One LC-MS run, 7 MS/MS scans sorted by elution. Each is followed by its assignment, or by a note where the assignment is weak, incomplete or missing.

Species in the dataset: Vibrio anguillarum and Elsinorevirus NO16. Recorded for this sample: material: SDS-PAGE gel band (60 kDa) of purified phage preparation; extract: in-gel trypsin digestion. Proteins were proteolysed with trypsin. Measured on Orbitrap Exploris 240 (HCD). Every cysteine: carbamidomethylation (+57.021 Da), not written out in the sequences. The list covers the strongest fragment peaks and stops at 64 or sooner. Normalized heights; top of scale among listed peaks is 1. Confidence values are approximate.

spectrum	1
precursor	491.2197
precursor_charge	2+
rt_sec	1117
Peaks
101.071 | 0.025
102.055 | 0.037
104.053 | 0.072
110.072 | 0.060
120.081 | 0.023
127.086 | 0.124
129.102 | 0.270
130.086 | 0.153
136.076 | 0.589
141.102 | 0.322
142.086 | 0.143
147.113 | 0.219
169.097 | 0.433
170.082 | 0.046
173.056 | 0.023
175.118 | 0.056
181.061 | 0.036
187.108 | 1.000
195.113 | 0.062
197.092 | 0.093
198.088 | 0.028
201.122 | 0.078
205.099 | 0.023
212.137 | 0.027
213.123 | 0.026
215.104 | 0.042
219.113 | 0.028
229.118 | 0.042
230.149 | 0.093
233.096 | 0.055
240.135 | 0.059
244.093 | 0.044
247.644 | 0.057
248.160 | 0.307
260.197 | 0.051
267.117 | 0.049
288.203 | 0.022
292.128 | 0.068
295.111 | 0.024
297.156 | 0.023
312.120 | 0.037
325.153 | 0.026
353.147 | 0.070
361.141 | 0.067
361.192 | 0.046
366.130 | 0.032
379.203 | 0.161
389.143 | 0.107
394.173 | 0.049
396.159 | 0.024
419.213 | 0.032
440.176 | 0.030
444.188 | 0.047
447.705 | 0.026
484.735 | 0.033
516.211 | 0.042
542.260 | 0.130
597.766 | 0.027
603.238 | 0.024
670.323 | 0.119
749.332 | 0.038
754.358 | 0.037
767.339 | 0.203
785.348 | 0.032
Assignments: 147.113 y1, 248.160 y2, 379.203 y3, 542.260 y4, 670.323 y6, 767.339 y7, 215.104 b2, 312.120 b3, 440.176 b5, 603.238 b6, 129.102 y1-H2O, 130.086 y1-NH3, 230.149 y2-H2O, 361.192 y3-H2O, 749.332 y7-H2O, 197.092 b2-H2O, 187.108 a2, 205.099 int(MT-CO), 233.096 int(MT), 267.117 int(YM-CO), 292.128 int(GAY), 295.111 int(YM), 325.153 int(VD[Dehydrated]GA), 389.143 int(D[Dehydrated]GAY), 396.159 int(YMT), 104.053 imm M, 136.076 imm Y
Top candidate: DVD[Dehydrated]GAYMTK
Assignment confidence: moderate
Other candidates: D[Dehydrated]VDGAYMTK (very low)
The peaks do not settle the modification site.
From protein: Keratin, type II cytoskeletal 1 (KRT1, P04264)

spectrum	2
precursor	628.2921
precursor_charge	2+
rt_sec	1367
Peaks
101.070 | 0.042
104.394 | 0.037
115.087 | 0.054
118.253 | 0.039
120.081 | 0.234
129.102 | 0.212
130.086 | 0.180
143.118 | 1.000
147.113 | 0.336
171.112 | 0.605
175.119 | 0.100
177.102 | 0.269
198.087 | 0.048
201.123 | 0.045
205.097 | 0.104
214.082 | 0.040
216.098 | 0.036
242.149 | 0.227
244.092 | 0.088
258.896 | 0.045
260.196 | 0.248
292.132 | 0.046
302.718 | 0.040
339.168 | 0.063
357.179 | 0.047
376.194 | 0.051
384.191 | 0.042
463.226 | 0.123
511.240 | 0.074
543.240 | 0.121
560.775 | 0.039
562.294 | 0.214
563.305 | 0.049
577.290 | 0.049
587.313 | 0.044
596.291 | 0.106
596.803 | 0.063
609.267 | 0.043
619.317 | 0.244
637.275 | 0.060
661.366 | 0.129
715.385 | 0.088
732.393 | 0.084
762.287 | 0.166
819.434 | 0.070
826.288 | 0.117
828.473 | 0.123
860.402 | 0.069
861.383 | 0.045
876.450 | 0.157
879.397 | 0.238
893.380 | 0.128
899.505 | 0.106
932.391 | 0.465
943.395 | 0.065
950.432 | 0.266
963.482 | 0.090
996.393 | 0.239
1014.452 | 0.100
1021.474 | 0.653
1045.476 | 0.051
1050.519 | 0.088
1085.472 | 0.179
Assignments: 147.113 y1, 260.196 y2, 943.395 y8, 1085.472 y10, 543.240 y10^2, 171.112 b2, 242.149 b3, 996.393 b10, 129.102 y1-H2O, 130.086 y1-NH3, 879.397 y8-CH4SO, 950.432 y9-CH4SO, 1021.474 y10-CH4SO, 511.240 y10-CH4SO^2, 932.391 b10-CH4SO, 1045.476 b11-CH4SO, 143.118 a2, 596.291 parent-CH4SO^2
Top candidate: AVAAGM[Oxidation]NPMDLK + a sodium ion in place of a proton (+21.982 Da) (site open)
Assignment confidence: very low
Other candidates: AVAAGMNPM[Oxidation]DLK, carrying a sodium ion in place of a proton (+21.982 Da) at an undetermined site (very low)
The peaks do not settle the modification site.

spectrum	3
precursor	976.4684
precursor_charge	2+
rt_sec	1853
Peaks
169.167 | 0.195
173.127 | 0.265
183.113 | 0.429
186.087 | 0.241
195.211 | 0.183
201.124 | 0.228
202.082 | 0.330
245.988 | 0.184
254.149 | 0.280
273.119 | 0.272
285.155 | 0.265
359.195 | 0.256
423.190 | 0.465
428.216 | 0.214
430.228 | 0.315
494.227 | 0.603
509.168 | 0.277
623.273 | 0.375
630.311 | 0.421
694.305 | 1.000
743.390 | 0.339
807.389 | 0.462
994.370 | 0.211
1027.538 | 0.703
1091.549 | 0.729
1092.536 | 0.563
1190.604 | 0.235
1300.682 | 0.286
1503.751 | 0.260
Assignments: 423.190 y3, 494.227 y4, 623.273 y5, 694.305 y6, 807.389 y7, 1091.549 y10, 1190.604 y11, 201.124 b2, 359.195 y3-CH4SO, 430.228 y4-CH4SO, 743.390 y7-CH4SO, 1027.538 y10-CH4SO, 630.311 y12-H2O^2, 183.113 b2-H2O, 254.149 b3-H2O, 173.127 a2, 186.087 int(AN), 202.082 int(NS), 273.119 int(SAN), 285.155 int(GNI)
Top candidate: ISANSDSSVGNIIAEAM[Oxidation]EK
Assignment confidence: high
Mods: oxidation on M17
Peptide ends: one end was not made by the enzyme

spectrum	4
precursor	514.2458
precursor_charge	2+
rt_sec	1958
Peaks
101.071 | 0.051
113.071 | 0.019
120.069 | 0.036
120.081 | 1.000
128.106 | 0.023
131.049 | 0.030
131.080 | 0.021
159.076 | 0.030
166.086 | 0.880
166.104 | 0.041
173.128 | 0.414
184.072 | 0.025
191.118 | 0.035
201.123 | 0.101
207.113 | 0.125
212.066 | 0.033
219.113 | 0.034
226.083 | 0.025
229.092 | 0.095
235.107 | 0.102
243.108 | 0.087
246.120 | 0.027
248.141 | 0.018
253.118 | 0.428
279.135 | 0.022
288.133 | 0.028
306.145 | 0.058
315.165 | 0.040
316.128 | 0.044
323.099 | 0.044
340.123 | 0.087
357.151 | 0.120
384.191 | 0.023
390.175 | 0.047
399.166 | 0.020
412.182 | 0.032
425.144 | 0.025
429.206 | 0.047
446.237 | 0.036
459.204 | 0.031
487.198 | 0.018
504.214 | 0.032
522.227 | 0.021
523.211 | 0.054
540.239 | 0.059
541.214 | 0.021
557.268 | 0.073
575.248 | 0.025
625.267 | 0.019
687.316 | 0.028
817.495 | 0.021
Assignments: 166.086 y1, 253.118 y2, 201.123 b2, 315.165 b3, 429.206 b4, 557.268 b5, 235.107 y2-H2O, 306.145 y3-H2O, 412.182 b4-NH3, 540.239 b5-NH3, 173.128 a2, 131.080 int(AS-CO), 159.076 int(AS), 191.118 int(FA-CO), 219.113 int(FA), 229.092 int(NN), 243.108 int(NQ), 357.151 int(NNQ), 390.175 int(NQF), 101.071 imm Q, 120.081 imm F
Top candidate: SLNNQFASF
Assignment confidence: very high
Mods: none
From protein: Keratin, type II cytoskeletal 1 (KRT1, P04264)
Peptide ends: one end was not made by the enzyme

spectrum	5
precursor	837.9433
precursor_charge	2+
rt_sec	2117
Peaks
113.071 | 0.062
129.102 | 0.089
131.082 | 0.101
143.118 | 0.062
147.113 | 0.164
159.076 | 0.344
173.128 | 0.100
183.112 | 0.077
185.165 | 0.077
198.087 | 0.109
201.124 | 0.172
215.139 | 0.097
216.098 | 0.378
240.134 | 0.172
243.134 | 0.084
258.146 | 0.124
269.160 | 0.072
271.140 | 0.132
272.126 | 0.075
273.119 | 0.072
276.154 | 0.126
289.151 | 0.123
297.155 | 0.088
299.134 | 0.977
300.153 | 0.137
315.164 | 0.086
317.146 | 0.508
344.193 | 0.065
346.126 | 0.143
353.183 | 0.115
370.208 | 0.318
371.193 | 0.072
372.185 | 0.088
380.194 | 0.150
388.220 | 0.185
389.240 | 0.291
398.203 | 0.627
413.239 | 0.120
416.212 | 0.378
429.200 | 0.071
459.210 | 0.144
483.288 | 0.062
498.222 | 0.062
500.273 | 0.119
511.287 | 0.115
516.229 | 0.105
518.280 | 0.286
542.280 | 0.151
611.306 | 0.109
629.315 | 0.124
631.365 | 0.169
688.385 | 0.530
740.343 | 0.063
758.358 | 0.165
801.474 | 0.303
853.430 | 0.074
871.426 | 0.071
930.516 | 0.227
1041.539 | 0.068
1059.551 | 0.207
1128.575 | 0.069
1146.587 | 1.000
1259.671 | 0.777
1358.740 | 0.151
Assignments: 147.113 y1, 276.154 y2, 389.240 y3, 518.280 y4, 631.365 y5, 688.385 y6, 801.474 y7, 930.516 y8, 1059.551 y9, 1146.587 y10, 1259.671 y11, 1358.740 y12, 159.076 b2, 216.098 b3, 317.146 b4, 416.212 b5, 129.102 y1-H2O, 258.146 y2-H2O, 500.273 y4-H2O, 1041.539 y9-H2O, 1128.575 y10-H2O, 198.087 b3-H2O, 299.134 b4-H2O, 398.203 b5-H2O, 511.287 b6-H2O, 131.082 a2, 289.151 a4, 388.220 a5, 173.128 int(TV-CO), 183.112 int(TV-H2O), 201.124 int(TV), 215.139 int(EI-CO), 243.134 int(EI), 300.153 int(EIG), 315.164 int(GGTV), 346.126 int(SEE), 413.239 int(EIGL), 429.200 int(EEIG), 459.210 int(ISEE)
Top candidate: TGGTVISEEIGLELEK
Assignment confidence: very high
Mods: none
Peptide ends: one end was not made by the enzyme

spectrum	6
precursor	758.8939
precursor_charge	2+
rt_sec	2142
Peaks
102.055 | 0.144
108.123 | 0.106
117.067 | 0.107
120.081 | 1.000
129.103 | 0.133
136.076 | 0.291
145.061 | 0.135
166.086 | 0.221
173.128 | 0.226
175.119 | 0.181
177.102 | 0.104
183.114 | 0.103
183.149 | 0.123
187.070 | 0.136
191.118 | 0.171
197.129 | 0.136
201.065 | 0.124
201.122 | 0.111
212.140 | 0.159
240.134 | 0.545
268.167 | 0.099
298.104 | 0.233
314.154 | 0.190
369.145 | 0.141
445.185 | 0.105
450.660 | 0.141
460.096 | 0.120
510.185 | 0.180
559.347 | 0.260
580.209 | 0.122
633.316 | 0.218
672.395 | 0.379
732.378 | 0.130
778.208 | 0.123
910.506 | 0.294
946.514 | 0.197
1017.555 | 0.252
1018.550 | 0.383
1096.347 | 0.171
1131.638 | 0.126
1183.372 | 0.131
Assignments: 175.119 y1, 633.316 y5, 732.378 y6, 946.514 y8, 1017.555 y9, 187.070 b2, 298.104 b3-H2O, 369.145 b4-H2O, 102.055 a1
Top candidate: EGEALATLVVNNMR
Assignment confidence: high
Mods: none
Peptide ends: one end was not made by the enzyme

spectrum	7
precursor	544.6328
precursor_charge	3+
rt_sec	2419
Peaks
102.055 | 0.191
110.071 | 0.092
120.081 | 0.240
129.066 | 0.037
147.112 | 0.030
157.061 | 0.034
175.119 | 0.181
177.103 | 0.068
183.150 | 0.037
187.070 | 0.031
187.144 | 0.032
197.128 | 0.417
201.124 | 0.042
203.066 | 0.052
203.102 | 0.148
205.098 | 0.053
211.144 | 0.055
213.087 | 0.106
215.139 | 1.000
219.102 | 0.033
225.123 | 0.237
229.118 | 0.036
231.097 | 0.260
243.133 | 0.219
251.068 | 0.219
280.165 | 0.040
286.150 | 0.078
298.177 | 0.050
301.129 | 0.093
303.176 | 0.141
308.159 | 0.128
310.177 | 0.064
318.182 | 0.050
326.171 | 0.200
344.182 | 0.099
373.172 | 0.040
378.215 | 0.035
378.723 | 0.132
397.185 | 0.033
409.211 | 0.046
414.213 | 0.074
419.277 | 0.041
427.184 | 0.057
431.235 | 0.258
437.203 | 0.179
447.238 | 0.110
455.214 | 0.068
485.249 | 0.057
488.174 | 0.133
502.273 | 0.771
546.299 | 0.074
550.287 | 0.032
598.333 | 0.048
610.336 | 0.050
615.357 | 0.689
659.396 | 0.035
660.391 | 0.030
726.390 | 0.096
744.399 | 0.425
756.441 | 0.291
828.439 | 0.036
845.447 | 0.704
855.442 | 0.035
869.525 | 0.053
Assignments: 147.112 y1, 310.177 y2, 447.238 y3, 546.299 y4, 659.396 y5, 756.441 y6, 378.723 y6^2, 869.525 y7, 243.133 b2, 225.123 b2-H2O, 427.184 b4-H2O, 102.055 a1, 215.139 a2, 318.182 int(LGF), 373.172 int(SDLG), 610.336 int(PLVHY), 110.071 imm H, 120.081 imm F
Top candidate: ELSDLGFLPLVHYK via the M+1 peak
Assignment confidence: very high
Mods: none
From protein: Type VI secretion system contractile sheath large subunit (tssC, A0AAW4AG65)